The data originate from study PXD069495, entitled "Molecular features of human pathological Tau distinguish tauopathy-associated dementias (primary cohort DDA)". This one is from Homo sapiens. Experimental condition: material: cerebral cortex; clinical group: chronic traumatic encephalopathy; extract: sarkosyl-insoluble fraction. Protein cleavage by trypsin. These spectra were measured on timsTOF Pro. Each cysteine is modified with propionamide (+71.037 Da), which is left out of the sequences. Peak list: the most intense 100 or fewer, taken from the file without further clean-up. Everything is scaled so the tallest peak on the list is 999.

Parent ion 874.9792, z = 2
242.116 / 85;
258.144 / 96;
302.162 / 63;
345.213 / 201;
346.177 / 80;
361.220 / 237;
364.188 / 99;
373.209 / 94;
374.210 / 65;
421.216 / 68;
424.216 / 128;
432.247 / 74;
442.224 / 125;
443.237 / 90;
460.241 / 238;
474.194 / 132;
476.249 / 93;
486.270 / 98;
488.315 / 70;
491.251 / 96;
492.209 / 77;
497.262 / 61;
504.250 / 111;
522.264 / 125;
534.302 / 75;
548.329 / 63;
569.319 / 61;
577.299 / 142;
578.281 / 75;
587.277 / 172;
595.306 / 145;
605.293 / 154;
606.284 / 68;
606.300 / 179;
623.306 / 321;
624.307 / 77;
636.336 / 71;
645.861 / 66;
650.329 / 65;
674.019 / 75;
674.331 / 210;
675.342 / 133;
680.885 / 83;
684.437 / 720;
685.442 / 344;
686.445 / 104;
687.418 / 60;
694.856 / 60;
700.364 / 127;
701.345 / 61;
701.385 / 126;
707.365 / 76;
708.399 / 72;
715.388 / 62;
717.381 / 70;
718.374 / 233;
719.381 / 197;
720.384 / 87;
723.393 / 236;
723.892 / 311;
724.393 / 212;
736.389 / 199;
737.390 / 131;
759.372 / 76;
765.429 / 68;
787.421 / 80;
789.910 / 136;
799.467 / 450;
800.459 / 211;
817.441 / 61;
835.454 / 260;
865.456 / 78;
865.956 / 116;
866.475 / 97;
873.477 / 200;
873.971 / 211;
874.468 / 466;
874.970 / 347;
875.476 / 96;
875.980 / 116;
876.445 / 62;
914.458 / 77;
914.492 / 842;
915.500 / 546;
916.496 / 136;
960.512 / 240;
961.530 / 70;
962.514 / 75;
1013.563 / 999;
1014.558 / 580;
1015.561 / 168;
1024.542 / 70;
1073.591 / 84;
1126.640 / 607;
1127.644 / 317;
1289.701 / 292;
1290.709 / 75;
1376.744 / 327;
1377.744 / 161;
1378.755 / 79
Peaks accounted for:
361.220,y3 +SVR
684.437,y6 +PLL
799.467,y7 +D
914.492,y8 +D
1013.563,y9 +V
1126.640,y10 +L
1289.701,y11 +Y
1376.744,y12 +S
373.209,b4
460.241,b5 +S
623.306,b6 +Y
736.389,b7 +L
835.454,b8 +V
242.116,b3-H2O
442.224,b5-H2O
605.293,b6-H2O
718.374,b7-H2O
817.441,b8-H2O
345.213,a4
432.247,a5
595.306,a6
874.970,precursor²⁺
258.144,int(GLS)
346.177,int(LSY-H2O)
364.188,int(LSY)
491.251,int(YLVD)
624.307,b6 iso1
685.442,y6 iso1
686.445,y6 iso2
719.381,b7-H2O iso1
720.384,b7-H2O iso2
737.390,b7 iso1
875.476,precursor²⁺ iso1
875.980,precursor²⁺ iso2
915.500,y8 iso1
916.496,y8 iso2
1014.558,y9 iso1
1015.561,y9 iso2
1127.644,y10 iso1
1290.709,y11 iso1
1377.744,y12 iso1
1378.755,y12 iso2
Top hit: TTGLSYLVDDPLLSVR
Assignment confidence: confident, 99%
Formula: C78H129N19O26
Explained intensity: 62%
Backbone bonds with an ion: 8 of 15
Protein's organism: Homo sapiens